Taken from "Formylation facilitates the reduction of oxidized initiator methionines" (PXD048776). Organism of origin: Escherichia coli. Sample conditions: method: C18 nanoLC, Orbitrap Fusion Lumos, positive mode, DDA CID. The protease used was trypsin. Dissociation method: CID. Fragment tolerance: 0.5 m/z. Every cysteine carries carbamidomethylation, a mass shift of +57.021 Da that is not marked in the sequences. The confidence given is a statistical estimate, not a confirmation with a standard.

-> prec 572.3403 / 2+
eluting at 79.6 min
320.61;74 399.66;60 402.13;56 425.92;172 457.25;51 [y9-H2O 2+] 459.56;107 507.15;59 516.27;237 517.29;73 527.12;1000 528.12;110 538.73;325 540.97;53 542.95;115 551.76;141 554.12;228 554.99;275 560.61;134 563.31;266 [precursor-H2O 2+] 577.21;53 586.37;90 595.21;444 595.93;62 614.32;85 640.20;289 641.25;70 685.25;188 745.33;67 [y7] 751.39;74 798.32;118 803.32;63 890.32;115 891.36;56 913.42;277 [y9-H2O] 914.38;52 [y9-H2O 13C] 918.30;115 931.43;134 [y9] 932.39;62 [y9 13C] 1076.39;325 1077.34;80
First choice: VLSVDLGALTR (0.90)
Calculated mass: 1142.6659 Da
Share of listed intensity explained: 14%
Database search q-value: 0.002
Protein: Multiple antibiotic resistance protein MarR (marR, P27245)
Organism: Escherichia coli